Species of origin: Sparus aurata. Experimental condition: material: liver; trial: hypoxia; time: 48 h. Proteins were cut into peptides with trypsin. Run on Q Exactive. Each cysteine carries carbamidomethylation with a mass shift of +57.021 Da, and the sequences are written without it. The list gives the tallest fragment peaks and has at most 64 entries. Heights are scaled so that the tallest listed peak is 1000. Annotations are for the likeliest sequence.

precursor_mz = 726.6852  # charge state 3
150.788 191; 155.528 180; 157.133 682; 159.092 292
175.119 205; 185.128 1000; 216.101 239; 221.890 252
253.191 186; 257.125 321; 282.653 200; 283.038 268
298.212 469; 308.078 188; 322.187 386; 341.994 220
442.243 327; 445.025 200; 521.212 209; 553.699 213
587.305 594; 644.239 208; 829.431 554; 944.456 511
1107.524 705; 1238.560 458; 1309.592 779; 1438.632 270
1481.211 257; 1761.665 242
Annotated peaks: b2+ = 185.128, y10+ = 1309.592, y8+ = 1107.524, a2+ = 157.133, y4+ = 587.305, y6+ = 829.431, y7+ = 944.456, b3+ = 298.212, y9+ = 1238.560, y2+ = 322.187, AGQ internal = 257.125, W immonium = 159.092, y11+ = 1438.632, y1+ = 175.119
Suggested sequence: LALAGQWEAMYDEIHQFR
Probability correct: 99%
Modifications: none; Calculated monoisotopic mass: 2177.0364 Da; Precursor mass error: -1.2 ppm; Matched intensity: 67%; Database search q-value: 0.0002; From protein: Deoxyribose-phosphate aldolase (DERA, A0A671TPJ9); Organism: Sparus aurata